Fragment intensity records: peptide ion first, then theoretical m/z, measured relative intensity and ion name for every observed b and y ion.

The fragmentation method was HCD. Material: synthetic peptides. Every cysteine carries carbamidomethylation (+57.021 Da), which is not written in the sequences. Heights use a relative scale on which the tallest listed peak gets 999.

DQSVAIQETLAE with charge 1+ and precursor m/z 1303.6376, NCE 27
219.098[60] = y2+
244.093[160] = b2+
331.125[110] = b3+
430.193[230] = b4+
433.229[40] = y4+
501.230[999] = b5+
614.314[939] = b6+
690.330[450] = y6+
742.373[290] = b7+
803.415[80] = y7+
871.416[579] = b8+
874.452[40] = y8+
972.463[549] = b9+
1085.547[170] = b10+
1156.584[220] = b11+

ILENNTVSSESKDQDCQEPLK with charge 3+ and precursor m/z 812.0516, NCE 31
147.113[272] = y1+
227.175[686] = b2+
260.197[91] = y2+
356.218[81] = b3+
357.250[999] = y3+
470.261[40] = b4+
486.292[101] = y4+
614.351[50] = y5+
630.798[71] = y10++
674.314[202] = y11++
774.381[394] = y6+
782.351[202] = y13++
825.867[596] = y14++
875.402[333] = y15++
889.408[242] = y7+
925.925[192] = y16++
982.947[161] = y17++
1017.467[262] = y8+
1039.968[232] = y18++
1104.490[464] = y19++
1132.494[414] = y9+
1161.032[161] = y20++
1260.589[91] = y10+
1347.621[192] = y11+
1476.663[71] = y12+
1563.696[111] = y13+
1650.728[323] = y14+
1749.796[50] = y15+

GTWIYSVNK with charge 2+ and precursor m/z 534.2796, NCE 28
147.113[40] = y1+
159.076[90] = b2+
261.156[150] = y2+
345.156[160] = b3+
360.224[70] = y3+
447.256[260] = y4+
455.245[120] = y7++
458.240[50] = b4+
505.769[10] = y8++
610.320[999] = y5+
723.404[609] = y6+
909.483[270] = y7+

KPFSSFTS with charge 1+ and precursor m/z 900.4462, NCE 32
207.098[170] = y2+
226.155[420] = b2+
373.223[999] = b3+
460.255[639] = b4+
547.287[519] = b5+
694.356[949] = b6+
772.351[769] = y7+
795.404[629] = b7+

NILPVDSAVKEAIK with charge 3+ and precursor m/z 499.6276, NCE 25
147.113[30] = y1+
228.134[260] = b2+
341.218[80] = b3+
423.258[10] = y8++
480.772[20] = y9++
530.306[30] = y10++
578.832[919] = y11++
588.372[10] = y5+
635.374[999] = y12++
687.440[10] = y6+
691.916[10] = y13++
845.509[20] = y8+
960.536[40] = y9+
1059.604[20] = y10+

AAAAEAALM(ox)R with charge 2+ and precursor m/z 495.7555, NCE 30
143.081[999] = b2+
175.119[140] = y1+
214.119[889] = b3+
285.156[230] = b4+
289.160[20] = y5++
322.154[150] = y2+
353.681[40] = y6++
389.200[60] = y7++
414.198[150] = b5+
424.718[40] = y8++
435.238[260] = y3+
485.235[80] = b6+
506.276[490] = y4+
556.273[20] = b7+
577.313[979] = y5+
706.355[919] = y6+
777.392[639] = y7+
848.429[460] = y8+
919.467[20] = y9+

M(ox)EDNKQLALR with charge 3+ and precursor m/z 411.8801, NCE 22
175.119[110] = y1+
180.124[30] = y3++
236.666[60] = y4++
277.085[110] = b2+
288.203[300] = y2+
300.695[90] = y5++
317.629[30] = b5++
359.240[999] = y3+
364.742[70] = y6++
381.658[110] = b6++
392.112[150] = b3+
421.764[450] = y7++
438.200[80] = b7++
472.324[839] = y4+
473.719[20] = b8++
479.277[480] = y8++
506.155[60] = b4+
543.799[290] = y9++
600.383[230] = y5+
634.250[140] = b5+
762.309[90] = b6+

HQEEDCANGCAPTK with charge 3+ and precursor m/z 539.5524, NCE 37
147.113[200] = y1+
198.087[30] = b3++
248.160[150] = y2+
262.609[30] = b4++
266.125[509] = b2+
320.122[70] = b5++
345.213[999] = y3+
395.167[200] = b3+
416.250[310] = y4+
521.188[20] = b9++
524.210[280] = b4+
576.281[90] = y5+
633.302[430] = y6+
639.237[509] = b5+
747.345[390] = y7+
799.268[210] = b6+
818.383[110] = y8+
870.305[90] = b7+

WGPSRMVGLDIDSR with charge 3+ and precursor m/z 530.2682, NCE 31
175.119[50] = y1+
244.108[80] = b2+
262.151[709] = y2+
377.178[120] = y3+
490.262[190] = y4+
605.289[230] = y5+
624.822[50] = y11++
673.348[639] = y12++
701.859[999] = y13++
715.334[10] = b6+
718.373[50] = y6+
775.394[210] = y7+
871.424[30] = b8+
874.463[10] = y8+

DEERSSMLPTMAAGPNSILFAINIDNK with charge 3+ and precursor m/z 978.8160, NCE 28
147.113[125] = y1+
261.156[250] = y2+
376.183[281] = y3+
474.708[94] = b8++
489.267[156] = y4+
573.758[94] = b10++
603.310[500] = y5+
639.279[94] = b11++
674.797[125] = b12++
716.394[281] = y6+
729.901[125] = y13++
758.412[94] = y14++
787.431[406] = y7+
829.449[94] = y16++
835.325[219] = b7+
887.890[62] = b17++
934.499[531] = y8+
944.432[62] = b18++
948.409[999] = b8+
1047.583[656] = y9+
1074.509[62] = b20++
1146.510[250] = b10+
1159.598[94] = y22++
1160.667[156] = y10+
1166.569[62] = b22++
1223.591[62] = b23++
1277.550[156] = b11+
1345.686[62] = y25++
1348.587[187] = b12+
1394.668[31] = b26++
1419.624[375] = b13+
1458.795[187] = y13+
1476.646[437] = b14+
1515.817[219] = y14+
1586.854[94] = y15+
1657.891[62] = y16+